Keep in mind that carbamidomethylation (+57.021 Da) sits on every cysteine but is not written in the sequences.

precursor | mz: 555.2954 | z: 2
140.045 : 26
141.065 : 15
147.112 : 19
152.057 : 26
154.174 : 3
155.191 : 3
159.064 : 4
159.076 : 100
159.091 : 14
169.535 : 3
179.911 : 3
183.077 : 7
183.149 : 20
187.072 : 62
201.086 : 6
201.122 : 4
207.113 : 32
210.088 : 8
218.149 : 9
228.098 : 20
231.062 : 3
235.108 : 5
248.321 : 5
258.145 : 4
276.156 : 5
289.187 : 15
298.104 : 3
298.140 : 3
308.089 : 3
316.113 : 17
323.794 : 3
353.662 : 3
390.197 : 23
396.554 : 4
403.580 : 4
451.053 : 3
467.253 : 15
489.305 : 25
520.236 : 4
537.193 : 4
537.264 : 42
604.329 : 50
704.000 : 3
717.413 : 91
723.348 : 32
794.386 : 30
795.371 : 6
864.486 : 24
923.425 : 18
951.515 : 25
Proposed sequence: GTSFLDSLAAK 0.99
Modified residues: none
Calculated mass: 1108.5764 Da
Error: -0.2 ppm
Explained intensity: 52%
Bonds covered: 8 of 10
Species: Caenorhabditis elegans
Measured neutral mass: 1108.576 Da
Order not fixed by the main ion series: G1-T2, S7-L8
Peak labels: 147.112 is y1, 218.149 is y2, 289.187 is y3, 489.305 is y5, 604.329 is y6, 717.413 is y7, 864.486 is y8, 951.515 is y9, 159.076 is b2, 201.122 is y2-NH3, 467.253 is y9-H2O++, 141.065 is b2-H2O, 228.098 is b3-H2O, 207.113 is SF-CO internal, 235.108 is SF internal

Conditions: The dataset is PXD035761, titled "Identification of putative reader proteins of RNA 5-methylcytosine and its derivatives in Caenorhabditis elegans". The sample material stems from Caenorhabditis elegans. Conditions of this sample: material: whole worm lysate, RNA bait pulldown; time: gravid adult; medium: NGM plates with E. coli HB101. Proteins were digested with trypsin. Instrument | Q Exactive. Where isotope peaks gave a fragment's charge, it was converted to its singly charged m/z.